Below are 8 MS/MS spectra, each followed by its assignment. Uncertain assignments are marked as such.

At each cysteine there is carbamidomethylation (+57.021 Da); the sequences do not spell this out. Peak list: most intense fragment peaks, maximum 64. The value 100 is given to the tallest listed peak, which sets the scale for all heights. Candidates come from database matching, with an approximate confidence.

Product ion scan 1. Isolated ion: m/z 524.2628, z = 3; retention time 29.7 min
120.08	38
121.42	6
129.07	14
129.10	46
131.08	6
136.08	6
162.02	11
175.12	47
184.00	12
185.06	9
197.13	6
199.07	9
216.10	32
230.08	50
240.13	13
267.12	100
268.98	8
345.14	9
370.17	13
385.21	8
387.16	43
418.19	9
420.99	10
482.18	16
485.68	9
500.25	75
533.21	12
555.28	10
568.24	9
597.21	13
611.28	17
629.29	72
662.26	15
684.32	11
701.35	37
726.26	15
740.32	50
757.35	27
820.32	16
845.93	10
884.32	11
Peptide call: TNEKVELQELN[Ammonia-loss]DR
Posterior probability: 0.75
Fragment matches: 175.12 (y1); 387.16 (y3); 500.25 (y4); 629.29 (y5); 757.35 (y6); 216.10 (b2); 345.14 (b3); 701.35 (b6); 611.28 (y5-H2O); 740.32 (y6-NH3); 370.17 (y6-H2O(2+)); 199.07 (b2-NH3); 684.32 (b6-NH3)

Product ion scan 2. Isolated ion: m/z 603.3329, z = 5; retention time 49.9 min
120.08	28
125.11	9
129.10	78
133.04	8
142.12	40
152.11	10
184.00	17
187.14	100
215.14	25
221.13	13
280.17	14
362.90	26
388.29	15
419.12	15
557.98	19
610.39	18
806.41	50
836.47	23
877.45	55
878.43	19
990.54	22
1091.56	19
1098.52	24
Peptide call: LTFEEHINNIKPSIIAVTLACEELKK with an M+2 precursor
Posterior probability: 0.90
Intensity explained: 72%
Taxon: Homo sapiens
Stretches of unproven order: L1-T2, F3-N9, I10-K11, P12-T18, C21-E23, L24-K26
Fragment matches: 388.29 (y3); 806.41 (y6); 877.45 (y7); 990.54 (y8); 836.47 (y15(2+)); 557.98 (y15(3+)); 215.14 (b2); 1098.52 (b9); 129.10 (y1-H2O); 187.14 (a2); 419.12 (internal CEE); 120.08 (imm. F); 133.04 (imm. C(cam))

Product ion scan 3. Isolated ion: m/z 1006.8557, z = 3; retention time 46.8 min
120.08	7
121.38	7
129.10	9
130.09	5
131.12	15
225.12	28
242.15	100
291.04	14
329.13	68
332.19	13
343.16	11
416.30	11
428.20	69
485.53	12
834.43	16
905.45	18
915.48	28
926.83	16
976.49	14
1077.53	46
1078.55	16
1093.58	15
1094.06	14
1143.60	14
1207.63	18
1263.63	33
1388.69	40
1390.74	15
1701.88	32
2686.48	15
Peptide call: LQFSEQVEN[Deamidated]IKPEIVSVTAACEELRK
Posterior probability: 0.70
Other contenders: LQFSEQVENIKPEIVSVTAACEELRK with an M+1 precursor - 0.10
The extra dalton could be deamidation or an isotope peak.
Fragment matches under the best match: 416.30 (y3); 905.45 (y7); 976.49 (y8); 1077.53 (y9); 1263.63 (y11); 1701.88 (y15); 915.48 (y16(2+)); 1094.06 (y19(2+)); 1143.60 (y20(2+)); 1207.63 (y21(2+)); 242.15 (b2); 129.10 (y1-H2O); 130.09 (y1-NH3); 225.12 (b2-NH3); 120.08 (imm. F)

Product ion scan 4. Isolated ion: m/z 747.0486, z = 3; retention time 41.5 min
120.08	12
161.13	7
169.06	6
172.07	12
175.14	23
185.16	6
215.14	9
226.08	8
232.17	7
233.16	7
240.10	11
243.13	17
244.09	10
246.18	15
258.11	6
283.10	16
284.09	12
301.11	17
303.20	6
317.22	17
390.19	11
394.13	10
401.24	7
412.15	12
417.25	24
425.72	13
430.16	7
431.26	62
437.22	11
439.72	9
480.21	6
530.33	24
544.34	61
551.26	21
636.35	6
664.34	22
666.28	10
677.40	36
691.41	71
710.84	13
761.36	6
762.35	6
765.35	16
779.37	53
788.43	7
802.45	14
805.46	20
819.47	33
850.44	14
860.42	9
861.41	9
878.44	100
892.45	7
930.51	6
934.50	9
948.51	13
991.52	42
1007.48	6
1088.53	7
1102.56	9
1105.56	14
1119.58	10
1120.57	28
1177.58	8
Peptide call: no peptide assigned

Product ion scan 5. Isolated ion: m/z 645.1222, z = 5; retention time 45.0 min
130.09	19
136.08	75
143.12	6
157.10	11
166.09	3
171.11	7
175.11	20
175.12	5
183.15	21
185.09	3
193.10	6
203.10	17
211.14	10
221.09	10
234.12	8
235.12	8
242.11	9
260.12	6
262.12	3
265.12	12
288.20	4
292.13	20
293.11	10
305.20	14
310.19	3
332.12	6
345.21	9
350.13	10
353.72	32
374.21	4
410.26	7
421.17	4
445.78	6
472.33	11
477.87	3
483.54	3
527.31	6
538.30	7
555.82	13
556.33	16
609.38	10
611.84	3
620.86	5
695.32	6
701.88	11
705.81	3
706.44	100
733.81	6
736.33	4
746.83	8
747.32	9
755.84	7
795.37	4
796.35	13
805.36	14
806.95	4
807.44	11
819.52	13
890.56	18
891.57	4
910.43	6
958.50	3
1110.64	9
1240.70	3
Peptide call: TTGIVM[Oxidation]DSGDGVTHTVPIYEGYALPHAILR plus a sodium ion in place of a proton (+21.982 Da), site not determined
Posterior probability: 0.40
Fragment matches: 175.12 (y1); 288.20 (y2); 472.33 (y4); 609.38 (y5); 305.20 (y5(2+)); 706.44 (y6); 353.72 (y6(2+)); 819.52 (y7); 410.26 (y7(2+)); 890.56 (y8); 445.78 (y8(2+)); 527.31 (y9(2+)); 1110.64 (y10); 555.82 (y10(2+)); 701.88 (y12(2+)); 806.95 (y14(2+)); 538.30 (y14(3+)); 203.10 (b2); 260.12 (b3); 755.84 (b15(2+)); 805.36 (b16(2+)); 910.43 (b18(2+)); 611.84 (y11-NH3(2+)); 185.09 (b2-H2O); 242.11 (b3-H2O); 746.83 (b15-H2O(2+)); 796.35 (b16-H2O(2+)); 175.11 (a2); 143.12 (internal GI-CO); 157.10 (internal GV); 171.11 (internal GI); 183.15 (internal PI-CO); 193.10 (internal GY-CO); 211.14 (internal PI); 221.09 (internal GY); 235.12 (internal PH); 265.12 (internal YE-CO); 292.13 (internal GYA); 293.11 (internal YE); 332.12 (internal YEG-H2O); 350.13 (internal YEG); 421.17 (internal EGYA); 136.08 (imm. Y); 556.33 (y10(2+) iso1); 747.32 (b15-H2O(2+) iso1)

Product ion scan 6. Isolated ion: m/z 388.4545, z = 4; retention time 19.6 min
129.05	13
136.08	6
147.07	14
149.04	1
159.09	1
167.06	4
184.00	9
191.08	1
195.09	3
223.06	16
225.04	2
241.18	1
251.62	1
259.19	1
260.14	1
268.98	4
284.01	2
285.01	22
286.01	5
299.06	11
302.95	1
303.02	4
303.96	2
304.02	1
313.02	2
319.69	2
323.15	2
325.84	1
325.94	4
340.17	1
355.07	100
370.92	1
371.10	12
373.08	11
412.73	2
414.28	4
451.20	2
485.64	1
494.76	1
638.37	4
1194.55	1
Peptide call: GHQQLYWSHPR[Methyl]K
Posterior probability: 0.35
Fragment matches: 414.28 (y3); 638.37 (y5); 319.69 (y5(2+)); 412.73 (y6(2+)); 195.09 (b2); 323.15 (b3); 451.20 (b4); 136.08 (imm. Y); 159.09 (imm. W)

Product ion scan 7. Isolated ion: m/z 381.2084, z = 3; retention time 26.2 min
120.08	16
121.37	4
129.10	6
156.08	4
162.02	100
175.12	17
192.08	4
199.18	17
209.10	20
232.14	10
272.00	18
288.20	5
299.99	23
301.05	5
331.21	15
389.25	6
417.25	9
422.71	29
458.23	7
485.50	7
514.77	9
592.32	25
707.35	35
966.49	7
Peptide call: ILAHN[Deamidated]NFVGR
Posterior probability: 0.98
Precursor mass error: -0.5 ppm
Intensity explained: 51%
Stretches of unproven order: N6-F7
Fragment matches: 175.12 (y1); 232.14 (y2); 331.21 (y3); 592.32 (y5); 707.35 (y6); 422.71 (y7(2+)); 458.23 (y8(2+)); 514.77 (y9(2+)); 199.18 (a2); 209.10 (internal AH); 120.08 (imm. F)

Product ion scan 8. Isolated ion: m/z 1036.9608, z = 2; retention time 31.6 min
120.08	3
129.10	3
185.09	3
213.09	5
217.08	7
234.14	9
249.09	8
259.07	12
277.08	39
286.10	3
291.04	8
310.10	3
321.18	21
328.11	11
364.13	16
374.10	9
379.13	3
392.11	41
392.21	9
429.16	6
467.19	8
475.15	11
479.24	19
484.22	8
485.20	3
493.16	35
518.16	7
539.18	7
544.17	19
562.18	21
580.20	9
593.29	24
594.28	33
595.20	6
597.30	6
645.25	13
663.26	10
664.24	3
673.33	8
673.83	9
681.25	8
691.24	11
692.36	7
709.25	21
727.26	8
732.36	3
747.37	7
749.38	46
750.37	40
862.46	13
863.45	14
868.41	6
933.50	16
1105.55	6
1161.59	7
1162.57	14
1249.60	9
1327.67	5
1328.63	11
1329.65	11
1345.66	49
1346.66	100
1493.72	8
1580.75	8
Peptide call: M[Oxidation]EDTSFPSGGN[Deamidated]AIGVNSASSK
Posterior probability: 0.98
Precursor mass error: +3.2 ppm
Intensity explained: 67%
Taxon: Homo sapiens
Stretches of unproven order: M1-E2, G10-N11, S20-K21
Fragment matches: 234.14 (y2); 321.18 (y3); 392.21 (y4); 479.24 (y5); 593.29 (y6); 692.36 (y7); 749.38 (y8); 862.46 (y9); 933.50 (y10); 1105.55 (y12); 1162.57 (y13); 1249.60 (y14); 1346.66 (y15); 673.83 (y15(2+)); 1493.72 (y16); 747.37 (y16(2+)); 1580.75 (y17); 277.08 (b2); 392.11 (b3); 493.16 (b4); 580.20 (b5); 727.26 (b6); 129.10 (y1-H2O); 732.36 (y8-NH3); 1328.63 (y15-H2O); 213.09 (b2-CH4SO); 259.07 (b2-H2O); 328.11 (b3-CH4SO); 374.10 (b3-H2O); 429.16 (b4-CH4SO); 475.15 (b4-H2O); 562.18 (b5-H2O); 663.26 (b6-CH4SO); 709.25 (b6-H2O); 249.09 (a2); 185.09 (internal PS); 217.08 (internal DT); 485.20 (internal PSGGN[Deamidated]A); 120.08 (imm. F)

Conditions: Sampled organism(s): Homo sapiens. The proteins underwent trypsin digestion. Acquisition: HCD on Q Exactive.